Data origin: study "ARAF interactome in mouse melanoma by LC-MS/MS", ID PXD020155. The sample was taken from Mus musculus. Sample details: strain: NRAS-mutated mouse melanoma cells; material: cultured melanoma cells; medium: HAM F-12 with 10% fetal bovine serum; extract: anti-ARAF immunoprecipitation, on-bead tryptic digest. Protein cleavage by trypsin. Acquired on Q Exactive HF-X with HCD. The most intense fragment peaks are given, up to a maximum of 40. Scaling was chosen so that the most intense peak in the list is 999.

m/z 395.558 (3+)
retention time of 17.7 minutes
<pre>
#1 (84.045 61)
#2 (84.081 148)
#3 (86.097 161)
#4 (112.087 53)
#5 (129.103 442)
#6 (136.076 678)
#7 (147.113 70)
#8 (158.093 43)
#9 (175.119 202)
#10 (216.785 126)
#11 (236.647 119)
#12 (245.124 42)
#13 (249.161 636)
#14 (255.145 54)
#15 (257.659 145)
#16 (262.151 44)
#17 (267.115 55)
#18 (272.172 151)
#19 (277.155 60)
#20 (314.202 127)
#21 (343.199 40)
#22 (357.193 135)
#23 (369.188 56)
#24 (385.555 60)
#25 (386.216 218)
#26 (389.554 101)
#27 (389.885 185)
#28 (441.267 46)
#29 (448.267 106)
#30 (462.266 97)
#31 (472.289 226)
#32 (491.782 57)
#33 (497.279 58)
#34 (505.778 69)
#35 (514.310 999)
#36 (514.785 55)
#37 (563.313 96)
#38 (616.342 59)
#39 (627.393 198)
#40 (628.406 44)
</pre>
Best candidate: RRQQGSPLSR
Assignment confidence: 99%
Competing matches: none close
Modified residues: none
Chemical formula: C47H85N21O15
Calculated monoisotopic mass: 1183.6534 Da
Explained intensity: 27%
Bonds covered: 6 of 9
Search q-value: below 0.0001
Protein: ARF GTPase-activating protein GIT2 (Git2, Q9JLQ2)
Protein positions: 354-363
Protein's organism: Mus musculus
Neutral mass: 1183.652 Da
Residues whose order the peaks leave open: R2-Q3, G5-S6, P7-L8
Peak labels: Q-17 immonium at 84.045 | L/I immonium at 86.097 | R-17 immonium at 112.087 | y1-17 at 158.093 | y1 at 175.119 | y4(2+) at 236.647 | y2-17 at 245.124 | y2 at 262.151 | b6(2+) at 357.193 | p-18(3+) at 389.554 | p-17(3+) at 389.885 | b3 at 441.267 | b8(2+) at 462.266 | y4 at 472.289 | b9(2+) at 505.778 | y9(2+) at 514.785 | y6 at 616.342